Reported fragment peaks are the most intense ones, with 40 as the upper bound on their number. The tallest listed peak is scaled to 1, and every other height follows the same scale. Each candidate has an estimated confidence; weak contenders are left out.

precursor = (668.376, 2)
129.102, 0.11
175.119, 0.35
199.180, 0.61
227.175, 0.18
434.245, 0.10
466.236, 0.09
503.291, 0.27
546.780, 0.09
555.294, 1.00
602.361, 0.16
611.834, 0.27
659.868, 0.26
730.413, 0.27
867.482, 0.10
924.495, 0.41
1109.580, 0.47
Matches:
- LIGQGHQVTVQR (99%)
PTMs: none | Elemental formula: C57H98N20O17 | Calculated mass: 1334.7419 Da | Bonds covered: 8 of 11 | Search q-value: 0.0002
Interpreted peaks: y(1)+ 175.119, y(4)+ 503.291, y(5)+ 602.361, y(6)+ 730.413, y(7)+ 867.482, y(7)++ 434.245, y(8)+ 924.495, y(10)+ 1109.580, y(10)++ 555.294, y(11)++ 611.834, b(2)+ 227.175, y(10)-NH3++ 546.780, a(2)+ 199.180, prec-NH3++ 659.868

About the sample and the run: Taxon: Pseudomonas putida KT2440. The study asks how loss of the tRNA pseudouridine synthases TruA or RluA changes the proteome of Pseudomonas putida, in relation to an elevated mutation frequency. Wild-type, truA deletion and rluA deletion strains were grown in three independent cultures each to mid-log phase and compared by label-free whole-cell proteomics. Proteins were proteolysed with trypsin. The mass spectrometer used for acquisition was LTQ Orbitrap XL.